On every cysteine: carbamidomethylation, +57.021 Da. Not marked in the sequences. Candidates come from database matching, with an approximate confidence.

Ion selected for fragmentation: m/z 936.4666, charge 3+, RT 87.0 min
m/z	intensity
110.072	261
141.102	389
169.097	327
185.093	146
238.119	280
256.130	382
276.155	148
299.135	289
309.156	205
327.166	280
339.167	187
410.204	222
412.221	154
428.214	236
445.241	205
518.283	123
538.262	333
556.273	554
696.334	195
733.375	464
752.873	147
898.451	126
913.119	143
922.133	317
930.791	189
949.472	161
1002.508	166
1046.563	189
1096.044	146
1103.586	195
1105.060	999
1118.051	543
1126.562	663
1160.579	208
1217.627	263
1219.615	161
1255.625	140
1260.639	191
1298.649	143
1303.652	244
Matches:
#1 APSATQPATAETQHIADQ[Deamidated]VRSQLEEK (toss-up)
#2 APSATQPATAETQHIADQVRSQ[Deamidated]LEEK (long shot)
Observed mass: 2806.378 Da
Explained peaks (first sequence):
mz,ion
1126.56,y20++
556.27,b6
1118.05,y20-NH3++
733.38,y6
141.10,a2
256.13,b3
538.26,b6-H2O
169.10,b2
327.17,b4
238.12,b3-H2O
110.07,imm(H)
1303.65,y11
428.21,b5
410.20,b5-H2O
309.16,b4-H2O
445.24,y7++
696.33,b14++
930.79,parent-NH3+++
276.16,y2
752.87,b15++
185.09,int(PS)
518.28,y4

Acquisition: Sample source (organism): Homo sapiens. Recorded for this sample: material: saliva; clinical group: healthy; fraction: 4. Precursors were fragmented using HCD.